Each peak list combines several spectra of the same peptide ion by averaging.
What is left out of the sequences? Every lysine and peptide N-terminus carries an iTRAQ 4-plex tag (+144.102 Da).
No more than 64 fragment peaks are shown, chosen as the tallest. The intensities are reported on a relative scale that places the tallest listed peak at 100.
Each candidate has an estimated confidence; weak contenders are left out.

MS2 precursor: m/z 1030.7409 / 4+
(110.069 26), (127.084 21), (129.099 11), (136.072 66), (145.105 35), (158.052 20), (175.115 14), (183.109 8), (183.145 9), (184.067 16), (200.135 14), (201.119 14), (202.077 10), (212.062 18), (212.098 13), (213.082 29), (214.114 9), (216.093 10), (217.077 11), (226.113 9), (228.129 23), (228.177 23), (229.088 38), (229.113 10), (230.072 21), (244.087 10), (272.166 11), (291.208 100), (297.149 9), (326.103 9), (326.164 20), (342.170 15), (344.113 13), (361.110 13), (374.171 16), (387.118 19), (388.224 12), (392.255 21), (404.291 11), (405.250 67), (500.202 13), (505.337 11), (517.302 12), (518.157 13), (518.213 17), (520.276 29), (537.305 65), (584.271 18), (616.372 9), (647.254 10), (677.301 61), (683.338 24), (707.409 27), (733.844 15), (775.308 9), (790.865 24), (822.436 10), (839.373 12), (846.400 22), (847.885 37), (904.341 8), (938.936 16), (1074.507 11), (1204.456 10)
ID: NDYKNEDADINNISYASEFLNNNVDIYYDNK
Match probability: 90%
Mods: only the fixed ones; Monoisotopic mass: 4118.9347 Da; Order taken from the database: N1-D2, Y3-D7, A8-D9, I13-V24, D25-I26
Peak assignments: y1 (291.208), y2 (405.250), y3 (520.276), y4 (683.338), y4^2+ (342.170), y5 (846.400), y7 (1074.507), b2 (374.171), b7^2+ (584.271), b9^2+ (677.301), b10^2+ (733.844), b11^2+ (790.865), b12^2+ (847.885), y2-NH3 (388.224), b12-NH3^2+ (839.373), b14-H2O^2+ (938.936), Y immonium (136.072), intact tag (145.105)

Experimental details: Species: Plasmodium falciparum. MS2 fragmentation method: HCD.